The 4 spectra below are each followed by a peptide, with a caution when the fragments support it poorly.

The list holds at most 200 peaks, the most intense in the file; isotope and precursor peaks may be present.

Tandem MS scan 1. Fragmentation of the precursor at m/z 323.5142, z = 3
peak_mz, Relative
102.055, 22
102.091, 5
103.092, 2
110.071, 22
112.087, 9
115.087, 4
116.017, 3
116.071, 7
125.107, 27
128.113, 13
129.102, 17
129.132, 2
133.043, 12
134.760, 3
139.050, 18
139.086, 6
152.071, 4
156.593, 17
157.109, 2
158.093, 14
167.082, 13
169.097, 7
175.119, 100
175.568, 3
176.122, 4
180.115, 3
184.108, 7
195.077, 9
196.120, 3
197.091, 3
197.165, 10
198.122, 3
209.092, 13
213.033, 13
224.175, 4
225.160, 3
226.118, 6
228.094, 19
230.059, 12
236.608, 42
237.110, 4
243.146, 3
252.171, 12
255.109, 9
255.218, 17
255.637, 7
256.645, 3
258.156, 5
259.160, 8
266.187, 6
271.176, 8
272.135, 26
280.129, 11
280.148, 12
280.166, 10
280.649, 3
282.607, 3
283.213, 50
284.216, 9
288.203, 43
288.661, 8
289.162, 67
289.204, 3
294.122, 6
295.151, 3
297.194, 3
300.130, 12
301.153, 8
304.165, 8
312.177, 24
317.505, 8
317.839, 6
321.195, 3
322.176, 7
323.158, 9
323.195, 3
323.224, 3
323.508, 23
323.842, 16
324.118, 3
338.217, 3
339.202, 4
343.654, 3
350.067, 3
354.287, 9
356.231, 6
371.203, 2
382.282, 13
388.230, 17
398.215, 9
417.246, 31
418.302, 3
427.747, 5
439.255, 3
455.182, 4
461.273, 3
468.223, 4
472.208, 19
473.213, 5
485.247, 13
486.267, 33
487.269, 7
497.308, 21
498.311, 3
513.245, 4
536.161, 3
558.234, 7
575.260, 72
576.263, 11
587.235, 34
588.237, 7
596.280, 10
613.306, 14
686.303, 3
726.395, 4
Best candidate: NKLQN[Ammonia-loss]VNR (70%); or anything else (30%)
Matched peaks: {"112.087": "Imm-R-NH3", "157.109": "y(1)-H2O", "158.093": "y(1)-NH3", "175.119": "y(1)", "176.122": "y(1) iso1", "226.118": "b(2)-NH3", "243.146": "b(2)", "272.135": "y(2)-NH3", "289.162": "y(2)", "338.217": "b(3)-H2O", "339.202": "b(3)-NH3", "356.231": "b(3)", "371.203": "y(3)-NH3", "388.230": "y(3)", "427.747": "y(7)²⁺", "468.223": "y(4)-NH3", "485.247": "y(4)", "596.280": "y(5)-NH3", "613.306": "y(5)", "726.395": "y(6)"}

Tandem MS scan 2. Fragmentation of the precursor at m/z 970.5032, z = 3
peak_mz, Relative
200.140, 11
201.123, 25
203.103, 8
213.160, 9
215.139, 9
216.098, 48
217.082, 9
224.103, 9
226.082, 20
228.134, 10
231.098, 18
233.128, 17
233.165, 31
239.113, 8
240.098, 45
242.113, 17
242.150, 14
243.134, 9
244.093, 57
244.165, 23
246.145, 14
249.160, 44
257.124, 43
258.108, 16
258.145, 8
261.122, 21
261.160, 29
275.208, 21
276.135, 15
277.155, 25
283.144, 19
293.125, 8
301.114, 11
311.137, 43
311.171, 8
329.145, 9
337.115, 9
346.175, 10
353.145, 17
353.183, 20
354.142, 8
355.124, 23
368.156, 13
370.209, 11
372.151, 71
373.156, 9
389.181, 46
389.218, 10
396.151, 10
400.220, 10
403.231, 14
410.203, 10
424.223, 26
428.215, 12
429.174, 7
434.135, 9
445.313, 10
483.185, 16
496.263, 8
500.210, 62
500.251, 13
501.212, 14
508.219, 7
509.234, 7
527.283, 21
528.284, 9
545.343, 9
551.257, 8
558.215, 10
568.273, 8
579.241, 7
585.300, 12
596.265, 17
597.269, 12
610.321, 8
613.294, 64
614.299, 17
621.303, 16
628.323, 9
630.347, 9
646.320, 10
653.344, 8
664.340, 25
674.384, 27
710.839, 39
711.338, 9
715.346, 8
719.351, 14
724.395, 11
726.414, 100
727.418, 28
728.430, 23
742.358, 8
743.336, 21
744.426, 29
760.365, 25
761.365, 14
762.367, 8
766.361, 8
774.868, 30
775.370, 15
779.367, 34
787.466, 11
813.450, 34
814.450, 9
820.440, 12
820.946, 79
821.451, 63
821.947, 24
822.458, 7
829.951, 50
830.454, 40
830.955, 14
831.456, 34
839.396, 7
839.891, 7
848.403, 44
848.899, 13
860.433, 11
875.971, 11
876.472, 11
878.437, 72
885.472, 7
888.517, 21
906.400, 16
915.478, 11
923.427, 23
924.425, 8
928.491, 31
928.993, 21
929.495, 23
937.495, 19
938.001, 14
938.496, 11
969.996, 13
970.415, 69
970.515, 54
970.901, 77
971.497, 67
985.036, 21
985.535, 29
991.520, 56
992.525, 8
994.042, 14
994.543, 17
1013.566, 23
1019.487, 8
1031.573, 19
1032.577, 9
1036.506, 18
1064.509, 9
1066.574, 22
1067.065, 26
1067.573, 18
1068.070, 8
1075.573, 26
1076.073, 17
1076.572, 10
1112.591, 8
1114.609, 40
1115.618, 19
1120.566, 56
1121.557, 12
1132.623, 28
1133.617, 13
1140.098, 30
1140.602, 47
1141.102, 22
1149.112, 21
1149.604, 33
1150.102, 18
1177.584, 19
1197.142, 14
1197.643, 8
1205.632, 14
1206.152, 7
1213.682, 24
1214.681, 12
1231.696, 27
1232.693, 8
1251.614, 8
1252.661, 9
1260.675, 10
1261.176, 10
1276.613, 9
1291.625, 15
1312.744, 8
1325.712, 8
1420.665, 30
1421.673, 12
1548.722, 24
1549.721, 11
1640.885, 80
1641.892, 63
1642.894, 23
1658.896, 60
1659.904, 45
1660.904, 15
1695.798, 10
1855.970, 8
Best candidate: NEQQLFYISQPGSSVVTSLSP[Oxidation]GEAVKK (70%); or anything else (30%)
Matched peaks: {"201.123": "internal IS", "216.098": "a(2)", "224.103": "internal PGS-H2O", "226.082": "b(2)-H2O", "233.165": "internal LF-CO", "240.098": "internal EQ-H2O", "242.113": "internal PGS", "242.150": "internal QL", "244.093": "b(2)", "249.160": "internal YI-CO", "257.124": "internal QQ", "258.108": "internal EQ", "261.160": "internal LF", "275.208": "y(2)", "277.155": "internal YI", "283.144": "internal FY-CO", "311.137": "internal FY", "329.145": "internal PGSS", "354.142": "b(3)-H2O", "355.124": "b(3)-NH3", "370.209": "internal QQL", "372.151": "b(3)", "373.156": "b(3) iso1", "389.218": "internal QLF", "424.223": "internal LFY", "428.215": "internal PGSSV", "445.313": "y(4)", "483.185": "b(4)-NH3", "500.210": "b(4)", "501.212": "b(4) iso1", "527.283": "internal PGSSVV", "528.284": "internal PGSSVV iso1", "585.300": "a(5)", "596.265": "b(5)-NH3", "597.269": "b(5)-NH3 iso1", "613.294": "b(5)", "614.299": "b(5) iso1", "726.414": "y(7)-H2O", "727.418": "y(7)-H2O iso1", "742.358": "b(6)-H2O", "743.336": "b(6)-NH3", "744.426": "y(7)", "760.365": "b(6)", "761.365": "b(6) iso1", "762.367": "b(6) iso2", "813.450": "y(8)-H2O", "814.450": "y(8)-H2O iso1", "820.946": "y(17)-H2O²⁺", "821.451": "y(17)-H2O²⁺ iso1", "821.947": "y(17)-H2O²⁺ iso2", "829.951": "y(17)²⁺", "830.454": "y(17)²⁺ iso1", "830.955": "y(17)²⁺ iso2", "885.472": "y(18)-NH3²⁺", "906.400": "b(7)-NH3", "923.427": "b(7)", "924.425": "b(7) iso1", "928.491": "y(19)-H2O²⁺", "928.993": "y(19)-H2O²⁺ iso1", "929.495": "y(19)-H2O²⁺ iso2", "937.495": "y(19)²⁺", "938.001": "y(19)²⁺ iso1", "938.496": "y(19)²⁺ iso2", "985.036": "y(20)-H2O²⁺", "985.535": "y(20)-NH3²⁺", "994.042": "y(20)²⁺", "994.543": "y(20)²⁺ iso1", "1013.566": "y(10)-H2O", "1019.487": "b(8)-NH3", "1031.573": "y(10)", "1032.577": "y(10) iso1", "1036.506": "b(8)", "1066.574": "y(21)-H2O²⁺", "1075.573": "y(21)²⁺", "1076.073": "y(21)²⁺ iso1", "1076.572": "y(21)²⁺ iso2", "1114.609": "y(11)-H2O", "1115.618": "y(11)-H2O iso1", "1132.623": "y(11)", "1133.617": "y(11) iso1", "1140.098": "y(22)-H2O²⁺", "1140.602": "y(22)-NH3²⁺", "1141.102": "y(22)-NH3²⁺ iso1", "1149.112": "y(22)²⁺", "1149.604": "y(22)²⁺ iso1", "1150.102": "y(22)²⁺ iso2", "1197.142": "y(23)-NH3²⁺", "1197.643": "y(23)-NH3²⁺ iso1", "1213.682": "y(12)-H2O", "1214.681": "y(12)-H2O iso1", "1231.696": "y(12)", "1232.693": "y(12) iso1", "1260.675": "y(24)-H2O²⁺", "1261.176": "y(24)-H2O²⁺ iso1", "1312.744": "y(13)-H2O", "1640.885": "y(17)-H2O", "1641.892": "y(17)-H2O iso1", "1642.894": "y(17)-H2O iso2", "1658.896": "y(17)", "1659.904": "y(17) iso1", "1660.904": "y(17) iso2", "1855.970": "y(19)-H2O"}

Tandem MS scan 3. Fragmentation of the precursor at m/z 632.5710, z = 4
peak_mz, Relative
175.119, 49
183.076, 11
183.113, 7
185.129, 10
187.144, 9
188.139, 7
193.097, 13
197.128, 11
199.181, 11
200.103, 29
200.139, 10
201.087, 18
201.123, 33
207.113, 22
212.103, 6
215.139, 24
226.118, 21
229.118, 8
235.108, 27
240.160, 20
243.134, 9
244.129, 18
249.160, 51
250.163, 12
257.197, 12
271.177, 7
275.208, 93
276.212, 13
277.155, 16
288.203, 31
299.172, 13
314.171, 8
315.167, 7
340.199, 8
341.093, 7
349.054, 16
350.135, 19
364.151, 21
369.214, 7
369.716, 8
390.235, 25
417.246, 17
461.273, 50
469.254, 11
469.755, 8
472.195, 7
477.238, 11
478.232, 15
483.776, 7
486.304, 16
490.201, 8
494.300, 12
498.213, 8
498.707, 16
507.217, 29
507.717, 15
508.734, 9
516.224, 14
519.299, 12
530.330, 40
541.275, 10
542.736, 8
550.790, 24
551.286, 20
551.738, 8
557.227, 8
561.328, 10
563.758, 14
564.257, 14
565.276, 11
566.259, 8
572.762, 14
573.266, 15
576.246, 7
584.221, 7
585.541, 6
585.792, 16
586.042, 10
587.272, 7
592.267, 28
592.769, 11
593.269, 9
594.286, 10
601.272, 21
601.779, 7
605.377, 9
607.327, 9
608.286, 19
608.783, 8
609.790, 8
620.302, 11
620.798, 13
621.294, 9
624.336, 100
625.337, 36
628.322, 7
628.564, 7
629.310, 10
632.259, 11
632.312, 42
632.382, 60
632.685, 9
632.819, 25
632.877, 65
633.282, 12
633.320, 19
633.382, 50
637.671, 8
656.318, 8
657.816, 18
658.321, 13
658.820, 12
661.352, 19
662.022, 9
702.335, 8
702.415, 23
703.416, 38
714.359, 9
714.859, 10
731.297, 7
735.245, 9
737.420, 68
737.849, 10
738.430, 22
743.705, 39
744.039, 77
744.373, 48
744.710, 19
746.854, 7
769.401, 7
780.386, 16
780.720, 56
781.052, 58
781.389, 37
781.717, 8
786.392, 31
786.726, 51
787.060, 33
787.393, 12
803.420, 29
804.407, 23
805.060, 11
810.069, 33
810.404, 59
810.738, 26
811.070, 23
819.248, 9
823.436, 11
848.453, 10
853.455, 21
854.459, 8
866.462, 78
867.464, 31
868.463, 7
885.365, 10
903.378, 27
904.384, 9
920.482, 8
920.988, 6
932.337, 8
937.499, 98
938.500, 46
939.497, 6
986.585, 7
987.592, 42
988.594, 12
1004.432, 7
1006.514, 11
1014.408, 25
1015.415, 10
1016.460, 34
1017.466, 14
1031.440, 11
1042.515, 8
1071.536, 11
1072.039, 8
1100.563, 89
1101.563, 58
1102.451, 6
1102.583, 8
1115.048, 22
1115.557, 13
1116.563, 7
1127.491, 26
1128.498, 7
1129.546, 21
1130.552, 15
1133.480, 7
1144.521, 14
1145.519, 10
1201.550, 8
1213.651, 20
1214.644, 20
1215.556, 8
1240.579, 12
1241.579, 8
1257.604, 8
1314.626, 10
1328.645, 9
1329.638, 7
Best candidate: VAQSC[Carbamidomethyl]AAH[Carbamidomethyl]FTALLYAEIYADKK (60%); or anything else (40%)
Matched peaks: {"257.197": "y(2)-H2O", "271.177": "a(3)", "275.208": "y(2)", "276.212": "y(2) iso1", "299.172": "b(3)", "314.171": "internal AEI", "315.167": "internal ADK", "350.135": "internal YAD", "364.151": "internal YAE", "369.214": "y(6)²⁺", "390.235": "y(3)", "461.273": "y(4)", "469.254": "y(8)²⁺", "469.755": "y(8)²⁺ iso1", "477.238": "internal LYAE", "478.232": "internal YADK", "550.790": "y(9)²⁺", "551.286": "y(9)²⁺ iso1", "592.267": "b(11)-H2O²⁺", "592.769": "b(11)-H2O²⁺ iso1", "593.269": "b(11)-H2O²⁺ iso2", "601.272": "b(11)²⁺", "601.779": "b(11)²⁺ iso1", "607.327": "y(10)²⁺", "624.336": "y(5)", "625.337": "y(5) iso1", "628.322": "p-NH3⁴⁺", "637.671": "y(16)³⁺", "657.816": "b(12)²⁺", "658.321": "b(12)²⁺ iso1", "658.820": "b(12)²⁺ iso2", "661.352": "y(17)³⁺", "714.359": "b(13)²⁺", "714.859": "b(13)²⁺ iso1", "737.420": "y(6)", "738.430": "y(6) iso1", "743.705": "y(19)³⁺", "744.039": "y(19)³⁺ iso1", "744.373": "y(19)³⁺ iso2", "744.710": "y(19)³⁺ iso3", "786.392": "y(20)³⁺", "786.726": "y(20)³⁺ iso1", "787.060": "y(20)³⁺ iso2", "787.393": "y(20)³⁺ iso3", "810.069": "y(21)³⁺", "810.404": "y(21)³⁺ iso1", "810.738": "y(21)³⁺ iso2", "811.070": "y(21)³⁺ iso3", "848.453": "y(7)-H2O", "866.462": "y(7)", "867.464": "y(7) iso1", "868.463": "y(7) iso2", "920.482": "y(15)²⁺", "920.988": "y(15)²⁺ iso1", "937.499": "y(8)", "938.500": "y(8) iso1", "939.497": "y(8) iso2", "1071.536": "y(18)²⁺", "1072.039": "y(18)²⁺ iso1", "1100.563": "y(9)", "1101.563": "y(9) iso1", "1115.048": "y(19)²⁺", "1115.557": "y(19)²⁺ iso1", "1201.550": "b(11)", "1213.651": "y(10)", "1214.644": "y(10) iso1", "1314.626": "b(12)"}

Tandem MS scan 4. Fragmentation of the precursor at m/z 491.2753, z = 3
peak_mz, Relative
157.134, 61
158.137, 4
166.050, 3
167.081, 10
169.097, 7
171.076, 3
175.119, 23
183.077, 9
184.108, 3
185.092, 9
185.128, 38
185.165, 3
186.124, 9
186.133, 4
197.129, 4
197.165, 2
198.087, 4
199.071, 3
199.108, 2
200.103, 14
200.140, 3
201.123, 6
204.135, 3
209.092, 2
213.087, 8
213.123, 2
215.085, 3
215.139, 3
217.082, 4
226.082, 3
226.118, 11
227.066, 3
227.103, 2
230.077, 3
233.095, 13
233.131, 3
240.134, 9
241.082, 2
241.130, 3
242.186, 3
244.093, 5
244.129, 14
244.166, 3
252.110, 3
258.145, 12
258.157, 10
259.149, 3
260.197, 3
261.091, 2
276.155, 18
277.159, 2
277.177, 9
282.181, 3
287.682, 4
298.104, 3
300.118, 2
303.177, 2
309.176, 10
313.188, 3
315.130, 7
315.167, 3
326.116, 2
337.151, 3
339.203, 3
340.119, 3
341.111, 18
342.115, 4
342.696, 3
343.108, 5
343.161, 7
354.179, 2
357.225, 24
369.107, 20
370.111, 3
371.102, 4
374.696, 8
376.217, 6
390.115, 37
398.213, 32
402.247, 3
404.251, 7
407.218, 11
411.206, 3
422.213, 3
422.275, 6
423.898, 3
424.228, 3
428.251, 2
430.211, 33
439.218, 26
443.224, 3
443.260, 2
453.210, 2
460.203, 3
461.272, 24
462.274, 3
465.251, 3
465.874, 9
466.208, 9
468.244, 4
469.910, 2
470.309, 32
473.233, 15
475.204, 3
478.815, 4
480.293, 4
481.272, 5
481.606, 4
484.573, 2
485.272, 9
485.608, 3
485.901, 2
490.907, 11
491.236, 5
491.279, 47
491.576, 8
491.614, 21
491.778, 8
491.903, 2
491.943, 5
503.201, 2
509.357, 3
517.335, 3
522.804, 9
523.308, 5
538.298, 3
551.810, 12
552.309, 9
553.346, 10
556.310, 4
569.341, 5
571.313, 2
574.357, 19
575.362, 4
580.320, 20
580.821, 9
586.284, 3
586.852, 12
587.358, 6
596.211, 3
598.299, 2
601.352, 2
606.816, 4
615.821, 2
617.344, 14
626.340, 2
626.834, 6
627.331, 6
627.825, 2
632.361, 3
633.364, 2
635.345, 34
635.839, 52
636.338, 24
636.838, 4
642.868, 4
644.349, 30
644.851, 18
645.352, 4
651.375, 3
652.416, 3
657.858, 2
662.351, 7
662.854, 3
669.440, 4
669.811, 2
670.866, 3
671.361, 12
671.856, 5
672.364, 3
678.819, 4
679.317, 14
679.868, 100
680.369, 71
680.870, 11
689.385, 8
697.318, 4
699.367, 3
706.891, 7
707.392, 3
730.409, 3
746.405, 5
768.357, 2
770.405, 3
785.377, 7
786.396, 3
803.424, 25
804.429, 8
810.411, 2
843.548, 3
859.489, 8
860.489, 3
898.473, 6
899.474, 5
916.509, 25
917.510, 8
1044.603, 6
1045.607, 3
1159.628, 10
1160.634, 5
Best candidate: IAQDKLNDIK[Carbamidomethyl]EK (75%); or anything else (25%)
Matched peaks: {"157.134": "a(2)", "158.137": "a(2) iso1", "185.128": "b(2)", "186.133": "b(2) iso1", "200.103": "internal AQ", "230.077": "internal ND", "242.186": "internal KL", "244.093": "internal QD", "244.129": "internal DK", "258.145": "y(2)-H2O", "259.149": "y(2)-H2O iso1", "276.155": "y(2)", "277.159": "y(2) iso1", "287.682": "y(4)²⁺", "313.188": "b(3)", "315.130": "internal AQD", "315.167": "internal K[Carbamidomethyl]E", "343.161": "internal LND", "428.251": "internal IK[Carbamidomethyl]E", "443.224": "internal AQDK", "443.260": "y(3)-H2O", "461.272": "y(3)", "462.274": "y(3) iso1", "485.272": "p-H2O³⁺", "485.608": "p-H2O³⁺ iso1", "522.804": "y(8)²⁺", "523.308": "y(8)²⁺ iso1", "538.298": "b(5)-H2O", "556.310": "b(5)", "571.313": "y(9)-H2O²⁺", "574.357": "y(4)", "575.362": "y(4) iso1", "580.320": "y(9)²⁺", "580.821": "y(9)²⁺ iso1", "635.345": "y(10)-H2O²⁺", "635.839": "y(10)-NH3²⁺", "636.338": "y(10)-NH3²⁺ iso1", "636.838": "y(10)-NH3²⁺ iso2", "644.349": "y(10)²⁺", "644.851": "y(10)²⁺ iso1", "645.352": "y(10)²⁺ iso2", "670.866": "y(11)-H2O²⁺", "679.868": "y(11)²⁺", "680.369": "y(11)²⁺ iso1", "680.870": "y(11)²⁺ iso2", "689.385": "y(5)", "786.396": "y(6)-NH3", "803.424": "y(6)", "804.429": "y(6) iso1", "916.509": "y(7)", "917.510": "y(7) iso1", "1044.603": "y(8)", "1045.607": "y(8) iso1", "1159.628": "y(9)", "1160.634": "y(9) iso1"}

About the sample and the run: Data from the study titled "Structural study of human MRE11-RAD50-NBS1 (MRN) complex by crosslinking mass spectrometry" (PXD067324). This sample is of Homo sapiens origin. Crosslinking mass spectrometry of purified recombinant human MRE11-RAD50-NBS1 (MRN) complex bound to DNA in the presence of ATM, to support cryo-EM structural models of DNA end sensing. One crosslinked gel sample was injected twice with two stepped collision energy settings. enzyme=trypsin. Mass spectrometer: Orbitrap Exploris 480. Fragments with a clear isotope pattern were recalculated as singly charged ions.